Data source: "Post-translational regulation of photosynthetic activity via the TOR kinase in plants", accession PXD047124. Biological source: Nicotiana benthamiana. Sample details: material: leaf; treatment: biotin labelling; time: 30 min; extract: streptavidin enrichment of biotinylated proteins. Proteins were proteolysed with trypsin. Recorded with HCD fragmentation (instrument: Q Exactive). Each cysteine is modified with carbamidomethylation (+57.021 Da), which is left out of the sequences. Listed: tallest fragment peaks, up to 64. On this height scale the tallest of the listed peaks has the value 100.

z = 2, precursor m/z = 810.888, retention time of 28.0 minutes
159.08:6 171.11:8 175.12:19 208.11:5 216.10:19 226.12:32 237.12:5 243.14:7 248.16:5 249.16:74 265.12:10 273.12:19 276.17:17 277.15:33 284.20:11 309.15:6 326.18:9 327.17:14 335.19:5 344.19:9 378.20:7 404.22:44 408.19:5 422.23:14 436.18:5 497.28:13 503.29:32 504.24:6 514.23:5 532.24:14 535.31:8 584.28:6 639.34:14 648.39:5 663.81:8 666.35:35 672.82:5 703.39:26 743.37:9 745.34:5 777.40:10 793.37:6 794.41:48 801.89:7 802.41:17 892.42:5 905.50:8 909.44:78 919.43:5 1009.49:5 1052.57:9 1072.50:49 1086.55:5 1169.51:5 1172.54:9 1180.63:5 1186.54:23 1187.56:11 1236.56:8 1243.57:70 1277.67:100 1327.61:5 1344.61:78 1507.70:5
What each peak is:
mz,ion
175.12,y1
276.17,y2
404.22,y3
503.29,y4
666.35,y5
794.41,y6
909.44,y7
1072.50,y8
1186.54,y9
1243.57,y10
1344.61,y11
672.82,y11(2+)
277.15,b2
378.20,b3
892.42,y7-NH3
1169.51,y9-NH3
663.81,y11-H2O(2+)
745.34,y12-H2O(2+)
532.24,b5-NH3
249.16,a2
159.08,TG internal
237.12,YT-CO internal
265.12,YT internal
273.12,TGN internal
436.18,YTGN internal
Assignment: LYTGNYDQYVQTR
Certainty: 0.99
Mods: none | Chemical formula: C72H105N19O24 | Monoisotopic mass: 1619.7580 Da | Share of listed intensity explained: 60% | Backbone bonds with an ion: 11 of 12 | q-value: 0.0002 | Order taken from the database: L1-Y2
Probable second peptide in the scan: TNKPQFQEIISSTK/2 at m/z 810.93, with b2 216.10, y3 335.19, b3 344.19, y4 422.23, y5 535.31, y6 648.39, y9 1052.57, y10 1180.63, y11 1277.67